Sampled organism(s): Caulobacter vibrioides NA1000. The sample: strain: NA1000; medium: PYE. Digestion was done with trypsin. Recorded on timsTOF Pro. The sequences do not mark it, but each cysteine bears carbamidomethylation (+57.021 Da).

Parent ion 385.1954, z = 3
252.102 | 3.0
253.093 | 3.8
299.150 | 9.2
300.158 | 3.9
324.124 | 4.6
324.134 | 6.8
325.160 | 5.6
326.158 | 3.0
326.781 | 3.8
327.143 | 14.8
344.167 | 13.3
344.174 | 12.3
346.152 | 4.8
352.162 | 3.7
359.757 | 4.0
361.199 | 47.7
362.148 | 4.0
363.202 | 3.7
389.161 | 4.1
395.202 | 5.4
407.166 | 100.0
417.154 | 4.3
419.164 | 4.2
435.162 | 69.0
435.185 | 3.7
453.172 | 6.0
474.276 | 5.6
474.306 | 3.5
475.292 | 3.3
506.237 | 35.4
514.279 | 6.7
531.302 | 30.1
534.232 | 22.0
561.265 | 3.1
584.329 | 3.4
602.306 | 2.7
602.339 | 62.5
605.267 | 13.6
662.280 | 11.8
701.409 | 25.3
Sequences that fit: {"EADHVAGIWR": "99%"}
PTMs: none
Theoretical neutral mass: 1152.5676 Da
Precursor mass error: -2.8 ppm
Share of listed intensity explained: 53%
Bonds covered: 5 of 9
Source protein: Dihydroorotase (CCNA_00392, A0A0H3C5S1)
Residues: 283-292
Protein's organism: Caulobacter vibrioides
Order not fixed by the main ion series: E1-H4, W9-R10
Peak annotations:
252.102 | 3.0 [none]
253.093 | 3.8 [internal DH]
299.150 | 9.2 [none]
300.158 | 3.9 [none]
324.124 | 4.6 [none]
324.134 | 6.8 [none]
325.160 | 5.6 [none]
326.158 | 3.0 [none]
326.781 | 3.8 [none]
327.143 | 14.8 [none]
344.167 | 13.3 [none]
344.174 | 12.3 [y2-NH3]
346.152 | 4.8 [none]
352.162 | 3.7 [internal DHV]
359.757 | 4.0 [none]
361.199 | 47.7 [y2]
362.148 | 4.0 [none]
363.202 | 3.7 [none]
389.161 | 4.1 [none]
395.202 | 5.4 [none]
407.166 | 100.0 [none]
417.154 | 4.3 [none]
419.164 | 4.2 [none]
435.162 | 69.0 [b4-H2O]
435.185 | 3.7 [none]
453.172 | 6.0 [b4]
474.276 | 5.6 [y3]
474.306 | 3.5 [none]
475.292 | 3.3 [none]
506.237 | 35.4 [none]
514.279 | 6.7 [y4-NH3]
531.302 | 30.1 [y4]
534.232 | 22.0 [b5-H2O]
561.265 | 3.1 [none]
584.329 | 3.4 [none]
602.306 | 2.7 [none]
602.339 | 62.5 [y5]
605.267 | 13.6 [b6-H2O]
662.280 | 11.8 [none]
701.409 | 25.3 [y6]